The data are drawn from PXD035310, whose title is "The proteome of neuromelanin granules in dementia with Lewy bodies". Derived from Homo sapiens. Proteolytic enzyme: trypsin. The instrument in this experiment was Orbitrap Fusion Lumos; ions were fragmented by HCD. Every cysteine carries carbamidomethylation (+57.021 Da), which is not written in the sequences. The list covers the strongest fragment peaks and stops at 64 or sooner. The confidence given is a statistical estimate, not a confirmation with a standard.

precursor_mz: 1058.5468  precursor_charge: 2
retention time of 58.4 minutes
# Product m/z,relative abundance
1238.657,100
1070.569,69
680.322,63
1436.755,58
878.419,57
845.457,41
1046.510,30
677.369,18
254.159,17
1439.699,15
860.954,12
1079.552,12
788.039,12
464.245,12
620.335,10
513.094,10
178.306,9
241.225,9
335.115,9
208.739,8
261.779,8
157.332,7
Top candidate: RPPPASAPAPQPAPTPSVGSSF
Est. probability: 90%
Mods: none; Protein: Synapsin-2 (SYN2, Q92777); Location: 61-82; Observed mass: 2115.079 Da; Order not shown by the fragments: R1-P2, P3-A7, P8-A9, P10-Q11, P12-A13, P14-T15, P16-F22
Ion assignments:
ion	m/z
y(7)	680.322
y(9)	878.419
y(11)	1046.510
y(15)	1439.699
b(2)	254.159
b(7)	677.369
b(9)	845.457
b(11)	1070.569
b(13)	1238.657
b(15)	1436.755
int PAPTP	464.245